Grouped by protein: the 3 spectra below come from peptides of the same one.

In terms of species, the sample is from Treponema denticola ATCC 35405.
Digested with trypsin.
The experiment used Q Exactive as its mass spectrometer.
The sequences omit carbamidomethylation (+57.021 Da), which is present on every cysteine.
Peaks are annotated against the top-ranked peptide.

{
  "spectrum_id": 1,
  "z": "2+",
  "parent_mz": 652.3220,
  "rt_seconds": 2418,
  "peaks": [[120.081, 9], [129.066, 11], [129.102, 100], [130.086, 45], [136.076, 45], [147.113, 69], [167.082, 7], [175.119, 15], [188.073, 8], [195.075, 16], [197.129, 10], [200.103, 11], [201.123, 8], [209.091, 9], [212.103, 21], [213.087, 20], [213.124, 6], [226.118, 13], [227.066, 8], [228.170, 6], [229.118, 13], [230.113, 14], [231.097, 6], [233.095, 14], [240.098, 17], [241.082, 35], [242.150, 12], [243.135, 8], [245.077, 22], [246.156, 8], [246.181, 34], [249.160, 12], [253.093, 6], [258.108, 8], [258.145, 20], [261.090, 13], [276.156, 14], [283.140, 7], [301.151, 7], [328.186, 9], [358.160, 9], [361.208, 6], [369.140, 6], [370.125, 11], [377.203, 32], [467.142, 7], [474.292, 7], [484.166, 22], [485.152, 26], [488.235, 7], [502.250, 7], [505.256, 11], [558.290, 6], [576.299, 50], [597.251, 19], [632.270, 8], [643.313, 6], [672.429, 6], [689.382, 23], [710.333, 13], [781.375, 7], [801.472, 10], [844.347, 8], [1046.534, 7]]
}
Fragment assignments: {"129.102": "y1-H2O+", "130.086": "y1-NH3+", "147.113": "y1+", "200.103": "int(AQ)", "201.123": "int(DL-CO)", "213.087": "int(TE-H2O)", "227.066": "int(ED-H2O)", "229.118": "int(DL)", "230.113": "a2+", "231.097": "int(TE)", "240.098": "b2-H2O+", "241.082": "b2-NH3+", "245.077": "int(ED)", "258.108": "b2+", "258.145": "y2-H2O+", "276.156": "y2+", "283.140": "int(AQT-H2O)", "301.151": "int(AQT)", "358.160": "int(EDL)", "369.140": "b3-H2O+", "370.125": "b3-NH3+", "377.203": "y3+", "484.166": "b4-H2O+", "485.152": "b4-NH3+", "488.235": "y4-NH3+", "505.256": "y4+", "558.290": "y5-H2O+", "576.299": "y5+", "597.251": "b5-H2O+", "643.313": "prec-H2O++", "689.382": "y6+", "710.333": "b6-H2O+", "781.375": "b7-H2O+", "1046.534": "y9+"}
Rank 1: QEEDLIAQTEK, 99%

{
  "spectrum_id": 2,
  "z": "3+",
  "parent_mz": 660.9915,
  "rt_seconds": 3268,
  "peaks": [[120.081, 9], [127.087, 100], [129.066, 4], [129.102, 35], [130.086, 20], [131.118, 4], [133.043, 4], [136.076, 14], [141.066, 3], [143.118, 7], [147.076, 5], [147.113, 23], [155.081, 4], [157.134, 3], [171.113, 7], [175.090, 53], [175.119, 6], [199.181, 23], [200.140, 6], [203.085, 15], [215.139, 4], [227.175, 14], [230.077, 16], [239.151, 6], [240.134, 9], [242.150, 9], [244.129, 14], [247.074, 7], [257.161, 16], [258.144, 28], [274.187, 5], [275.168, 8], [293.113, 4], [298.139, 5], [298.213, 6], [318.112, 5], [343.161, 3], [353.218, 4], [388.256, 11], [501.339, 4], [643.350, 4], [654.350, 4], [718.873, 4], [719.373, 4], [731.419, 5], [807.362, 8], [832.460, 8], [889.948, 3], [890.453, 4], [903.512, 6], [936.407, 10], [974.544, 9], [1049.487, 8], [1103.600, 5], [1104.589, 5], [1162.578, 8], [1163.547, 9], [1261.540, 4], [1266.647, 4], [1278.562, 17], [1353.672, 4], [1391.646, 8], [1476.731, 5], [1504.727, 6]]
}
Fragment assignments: {"129.102": "y1-H2O+", "130.086": "y1-NH3+", "136.076": "immonium Y", "147.113": "y1+", "175.090": "a2+", "203.085": "b2+", "257.161": "y2-H2O+", "258.144": "y2-NH3+", "275.168": "y2+", "318.112": "b3+", "343.161": "int(DNI)", "388.256": "y3+", "501.339": "y4+", "654.350": "y10++", "718.873": "y11++", "719.373": "y11++ 13C", "889.948": "y14++", "890.453": "y14++ 13C"}
Rank 1: AMDNIETQREYEILQK, 90%

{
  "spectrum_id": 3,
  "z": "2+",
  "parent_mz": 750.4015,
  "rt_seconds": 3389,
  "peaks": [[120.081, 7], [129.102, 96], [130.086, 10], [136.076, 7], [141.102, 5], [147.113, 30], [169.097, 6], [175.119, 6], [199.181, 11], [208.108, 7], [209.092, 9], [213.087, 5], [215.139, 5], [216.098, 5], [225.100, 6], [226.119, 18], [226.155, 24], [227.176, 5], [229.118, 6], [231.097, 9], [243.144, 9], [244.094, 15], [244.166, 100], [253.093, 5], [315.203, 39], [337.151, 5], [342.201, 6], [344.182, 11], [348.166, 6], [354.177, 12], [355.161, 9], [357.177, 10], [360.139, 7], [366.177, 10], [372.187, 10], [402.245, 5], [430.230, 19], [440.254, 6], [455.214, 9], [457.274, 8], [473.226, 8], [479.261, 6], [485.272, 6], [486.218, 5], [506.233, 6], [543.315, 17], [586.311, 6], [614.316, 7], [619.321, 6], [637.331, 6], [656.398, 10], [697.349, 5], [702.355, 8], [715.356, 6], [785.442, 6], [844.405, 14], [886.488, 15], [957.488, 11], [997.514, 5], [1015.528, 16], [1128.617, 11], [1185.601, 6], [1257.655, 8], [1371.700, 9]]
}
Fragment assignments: {"129.102": "y1-H2O+", "130.086": "y1-NH3+", "141.102": "int(AP-CO)", "147.113": "y1+", "169.097": "int(AP)", "199.181": "int(IL-CO)", "213.087": "int(ET-H2O)", "216.098": "int(NE-CO)", "226.119": "b2-NH3+", "226.155": "y2-H2O+", "227.176": "int(IL)", "229.118": "int(LD)", "231.097": "int(ET)", "243.144": "b2+", "244.094": "int(NE)", "244.166": "y2+", "315.203": "y3+", "342.201": "int(ILD)", "344.182": "int(LET)", "354.177": "b3-H2O+", "355.161": "b3-NH3+", "357.177": "int(NEL)", "360.139": "int(ETE)", "372.187": "b3+", "430.230": "y4+", "457.274": "a4+", "473.226": "int(ELET)", "485.272": "b4+", "486.218": "int(NELE)", "543.315": "y5+", "614.316": "b5+", "656.398": "y6+", "697.349": "b6-H2O+", "715.356": "b6+", "785.442": "y7+", "844.405": "b7+", "886.488": "y8+", "957.488": "b8+", "997.514": "y9-H2O+", "1015.528": "y9+", "1128.617": "y10+", "1185.601": "b10+", "1257.655": "y11+", "1371.700": "y12+"}
Rank 1: KNELETEILDAPK, 99%

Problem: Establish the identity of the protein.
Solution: C4-type zinc ribbon domain-containing protein (TDE_1347, Q73N09).

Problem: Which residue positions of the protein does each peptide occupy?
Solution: KNELETEILDAPK (19-31), AMDNIETQREYEILQK (81-96), QEEDLIAQTEK (128-138).

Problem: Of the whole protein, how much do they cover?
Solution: 15%, that is 40 of 275 residues.